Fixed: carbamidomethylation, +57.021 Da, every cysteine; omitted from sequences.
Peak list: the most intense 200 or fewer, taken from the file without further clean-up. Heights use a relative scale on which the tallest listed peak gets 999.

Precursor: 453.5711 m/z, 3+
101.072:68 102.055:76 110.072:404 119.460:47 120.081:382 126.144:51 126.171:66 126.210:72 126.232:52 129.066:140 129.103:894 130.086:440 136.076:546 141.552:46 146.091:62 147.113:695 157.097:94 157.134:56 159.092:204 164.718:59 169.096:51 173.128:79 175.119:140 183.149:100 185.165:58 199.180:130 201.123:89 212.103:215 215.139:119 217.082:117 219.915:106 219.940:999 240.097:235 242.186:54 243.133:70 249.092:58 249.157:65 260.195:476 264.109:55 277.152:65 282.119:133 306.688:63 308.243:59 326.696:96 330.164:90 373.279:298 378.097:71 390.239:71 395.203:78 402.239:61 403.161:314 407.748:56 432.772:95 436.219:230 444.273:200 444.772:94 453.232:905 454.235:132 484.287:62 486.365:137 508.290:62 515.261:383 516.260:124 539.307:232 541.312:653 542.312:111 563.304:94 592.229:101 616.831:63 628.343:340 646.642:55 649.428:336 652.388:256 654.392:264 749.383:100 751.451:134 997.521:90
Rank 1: ITM[Oxidation]DDLLGSHLK
Conf.: 0.99
Modifications: oxidation on M3
Formula: C58H99N15O20S
Monoisotopic mass: 1357.6912 Da
Cleavages seen: 8 of 11
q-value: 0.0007
Protein's organism: Drosophila melanogaster
Observed mass: 1357.691 Da
Ions assigned:
110.072 → Imm-H
129.103 → y1-H2O
130.086 → y1-NH3
147.113 → y1
215.139 → b2
242.186 → y2-H2O
260.195 → y2
264.109 → int. GSH-H2O
282.119 → int. GSH
378.097 → int. M[Oxidation]DD
395.203 → int. LGSH
484.287 → y4
541.312 → y5
542.312 → y5 isotope
592.229 → b5
654.392 → y6
997.521 → y9

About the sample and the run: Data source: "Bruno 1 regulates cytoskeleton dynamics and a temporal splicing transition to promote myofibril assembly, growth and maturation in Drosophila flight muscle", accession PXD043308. The sample comes from Drosophila melanogaster. Experimental condition: material: flight muscle. Digestion protease: trypsin. Acquisition: HCD on Q Exactive HF.